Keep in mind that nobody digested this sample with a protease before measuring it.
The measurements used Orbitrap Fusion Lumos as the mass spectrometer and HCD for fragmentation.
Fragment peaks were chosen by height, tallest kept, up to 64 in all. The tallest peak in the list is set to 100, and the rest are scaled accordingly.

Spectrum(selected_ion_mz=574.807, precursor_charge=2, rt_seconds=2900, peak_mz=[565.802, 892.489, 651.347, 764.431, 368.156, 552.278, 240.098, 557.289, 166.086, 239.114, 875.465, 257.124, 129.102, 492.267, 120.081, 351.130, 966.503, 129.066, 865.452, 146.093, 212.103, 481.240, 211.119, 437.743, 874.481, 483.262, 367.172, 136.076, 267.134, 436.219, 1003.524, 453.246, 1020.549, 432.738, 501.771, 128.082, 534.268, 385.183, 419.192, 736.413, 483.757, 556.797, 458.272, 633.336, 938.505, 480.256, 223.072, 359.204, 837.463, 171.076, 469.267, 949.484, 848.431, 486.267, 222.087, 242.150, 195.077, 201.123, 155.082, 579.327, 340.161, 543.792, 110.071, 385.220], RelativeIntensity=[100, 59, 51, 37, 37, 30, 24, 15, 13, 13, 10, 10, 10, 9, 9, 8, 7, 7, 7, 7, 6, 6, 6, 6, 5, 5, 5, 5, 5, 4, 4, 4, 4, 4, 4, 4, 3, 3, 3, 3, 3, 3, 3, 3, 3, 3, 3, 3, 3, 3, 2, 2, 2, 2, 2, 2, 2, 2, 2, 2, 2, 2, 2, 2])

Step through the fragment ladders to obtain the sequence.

The precursor's neutral mass is 1147.599 Da, given m/z 574.807 and charge 2+.

y ions in order from the C-terminus, measured from water plus a proton (19.018):
y1 166.086: +147.068 = F
y2 267.134: +101.048 = T
y4 552.278: +285.144 = possibly E + R, or V + W
y5 651.347: +99.069 = V
y6 764.431: +113.084 = L/I
y7 892.489: +128.058 = Q
y8 1020.549: +128.060 = Q
From the final y ion to the full peptide (MH+): 128.06 = Q

Take a proton (1.007) as the start and read the b series from the N-terminus:
b2 257.124: +256.117 = perhaps Q + Q
b3 385.183: +128.059 = Q

Together the steps give QQQLV{285.144}TF, with each open stretch written as its mass. L = Leu or Ile.

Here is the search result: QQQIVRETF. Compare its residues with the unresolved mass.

RE accounts for the 285.144 gap (calc. 285.144).
Peptide mass: 1147.599 Da (calculated).

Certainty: firm, 99%
Assignments: 120.081 -> F immonium, 166.086 -> y1, 239.114 -> b2-H2O, 240.098 -> b2-NH3, 242.150 -> int. QI, 257.124 -> b2, 267.134 -> y2, 367.172 -> b3-H2O, 368.156 -> b3-NH3, 385.183 -> b3, 385.220 -> int. VRE, 432.738 -> b7-H2O++, 437.743 -> y7-H2O++, 480.256 -> b4-H2O, 481.240 -> b4-NH3, 483.262 -> b8-H2O++, 483.757 -> b8-NH3++, 486.267 -> int. VRET, 492.267 -> b8++, 501.771 -> y8-H2O++, 534.268 -> y4-H2O, 552.278 -> y4, 565.802 -> prec-H2O++, 579.327 -> b5-H2O, 633.336 -> y5-H2O, 651.347 -> y5, 736.413 -> b6-NH3, 764.431 -> y6, 865.452 -> b7-NH3, 874.481 -> y7-H2O, 875.465 -> y7-NH3, 892.489 -> y7, 966.503 -> b8-NH3, 1003.524 -> y8-NH3, 1020.549 -> y8